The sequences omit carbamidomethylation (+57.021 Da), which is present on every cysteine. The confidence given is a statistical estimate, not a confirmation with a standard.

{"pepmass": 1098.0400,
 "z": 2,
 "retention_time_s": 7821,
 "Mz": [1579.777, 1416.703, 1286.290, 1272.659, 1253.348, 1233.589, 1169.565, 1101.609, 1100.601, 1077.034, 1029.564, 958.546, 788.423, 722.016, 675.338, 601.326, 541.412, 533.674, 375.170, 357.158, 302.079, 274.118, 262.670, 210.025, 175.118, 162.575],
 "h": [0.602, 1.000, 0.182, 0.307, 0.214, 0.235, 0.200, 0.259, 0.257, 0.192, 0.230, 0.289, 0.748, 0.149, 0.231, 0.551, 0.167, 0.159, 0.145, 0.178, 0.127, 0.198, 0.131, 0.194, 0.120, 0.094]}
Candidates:
- SWTIQYGSGDAAGILGQDTVR: 99%
Mods: none
Elemental formula: C95H147N27O33
Theoretical neutral mass: 2194.0655 Da
Intensity explained: 60%
Backbone bonds with an ion: 10 of 20
Protein match: Aspartic protease 6 (asp-6, O01530)
Order not shown by the fragments: S1-W2, I4-Q5, G7-S8, G9-D10, A12-I14, G16-V20
Marked peaks:
ion	m/z
y1	175.12
b2	274.12
b3-18	357.16
b3	375.17
y6	675.34
y7	788.42
y10	1029.56
y11	1100.60
y11 isotope	1101.61
y13	1272.66
y15	1416.70
y16	1579.78

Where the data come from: The material is from Caenorhabditis elegans. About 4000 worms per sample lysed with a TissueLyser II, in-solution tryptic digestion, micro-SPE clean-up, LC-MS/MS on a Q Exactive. Sample conditions: material: whole worms; extract: tryptic digest of worm lysate. The proteins underwent trypsin digestion. Measured on Q Exactive.